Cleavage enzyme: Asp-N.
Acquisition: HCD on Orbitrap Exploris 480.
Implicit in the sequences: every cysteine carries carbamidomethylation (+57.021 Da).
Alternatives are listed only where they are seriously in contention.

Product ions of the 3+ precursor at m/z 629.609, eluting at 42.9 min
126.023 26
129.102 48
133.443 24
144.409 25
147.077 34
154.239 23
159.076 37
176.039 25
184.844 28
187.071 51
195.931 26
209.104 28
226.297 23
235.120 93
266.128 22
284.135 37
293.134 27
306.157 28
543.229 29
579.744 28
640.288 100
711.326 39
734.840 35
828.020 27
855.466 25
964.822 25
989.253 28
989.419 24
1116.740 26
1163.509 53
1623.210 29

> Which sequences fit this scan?
1. DAMTPHAPMSHAPMQHQ, very strong

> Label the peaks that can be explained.
640.288 = y5, 235.120 = internal-PH, 1163.509 = y10, 187.071 = b2, 711.326 = y6, 284.135 = y2, 159.076 = a2, 734.840 = y13(2+), 147.077 = y1, 543.229 = y4, 209.104 = internal-HA, 306.157 = internal-PHA, 579.744 = b11-H2O(2+), 266.128 = y2-H2O

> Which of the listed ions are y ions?
y1, y2, y4, y5, y6, y10 and y13.